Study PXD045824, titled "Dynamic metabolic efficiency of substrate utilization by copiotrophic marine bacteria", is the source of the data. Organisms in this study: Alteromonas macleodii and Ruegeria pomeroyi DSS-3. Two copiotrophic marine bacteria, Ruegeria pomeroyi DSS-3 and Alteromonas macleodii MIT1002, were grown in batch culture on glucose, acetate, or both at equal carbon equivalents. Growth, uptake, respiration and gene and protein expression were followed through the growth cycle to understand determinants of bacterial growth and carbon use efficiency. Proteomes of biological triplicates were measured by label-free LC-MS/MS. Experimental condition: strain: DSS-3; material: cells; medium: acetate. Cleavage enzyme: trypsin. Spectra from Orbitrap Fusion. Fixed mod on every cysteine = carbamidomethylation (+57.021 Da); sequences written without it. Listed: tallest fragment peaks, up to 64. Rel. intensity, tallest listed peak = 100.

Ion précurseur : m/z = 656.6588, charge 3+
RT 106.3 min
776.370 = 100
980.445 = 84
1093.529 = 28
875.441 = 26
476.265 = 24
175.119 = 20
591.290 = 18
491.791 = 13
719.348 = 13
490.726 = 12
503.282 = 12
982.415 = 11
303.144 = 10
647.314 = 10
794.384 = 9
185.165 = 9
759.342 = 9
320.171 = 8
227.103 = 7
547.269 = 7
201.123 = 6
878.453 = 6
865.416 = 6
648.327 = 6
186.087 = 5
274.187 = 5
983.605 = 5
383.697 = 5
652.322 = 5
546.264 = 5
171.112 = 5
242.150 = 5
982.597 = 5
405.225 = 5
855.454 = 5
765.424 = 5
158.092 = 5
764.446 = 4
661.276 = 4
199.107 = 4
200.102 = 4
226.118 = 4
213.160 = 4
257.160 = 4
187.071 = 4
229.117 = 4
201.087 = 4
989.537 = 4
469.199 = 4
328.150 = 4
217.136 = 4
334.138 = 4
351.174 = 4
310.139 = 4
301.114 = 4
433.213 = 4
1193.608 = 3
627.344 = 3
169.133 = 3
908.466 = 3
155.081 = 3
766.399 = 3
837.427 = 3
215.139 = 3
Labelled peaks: 175.119 [y1]; 274.187 [y2]; 405.225 [y3]; 476.265 [y4]; 591.290 [y5]; 719.348 [y6]; 776.370 [y7]; 875.441 [y8]; 320.171 [b2]; 546.264 [b4]; 647.314 [b5]; 794.384 [b6]; 865.416 [b7]; 433.213 [b7^2+]; 980.445 [b8]; 490.726 [b8^2+]; 1093.529 [b9]; 547.269 [b9^2+]; 158.092 [y1-NH3]; 257.160 [y2-NH3]; 351.174 [y6-H2O^2+]; 759.342 [y7-NH3]; 652.322 [y12-H2O^2+]; 303.144 [b2-NH3]; 837.427 [a7]; 185.165 [internal-LV-CO]; 186.087 [internal-GQ]; 187.071 [internal-AD]; 199.107 [internal-PE-CO]; 201.123 [internal-DL-CO]; 213.160 [internal-LV]; 227.103 [internal-PE]; 229.117 [internal-DL]; 301.114 [internal-GQD]; 310.139 [internal-PET-H2O]; 328.150 [internal-PET]; 334.138 [internal-FAD]
Top candidate: YRPETFADLVGQDAMVR
Chance of being right: 0.99
Monoisotopic mass: 1966.9571 Da | Mass error: -1.3 ppm | Intensity explained: 78% | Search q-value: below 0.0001 | Source protein: DNA polymerase III subunit gamma/tau (dnaX, Q5LML3) | Protein positions: 16-32 | Taxon: Ruegeria pomeroyi | Neutral mass: 1966.955 Da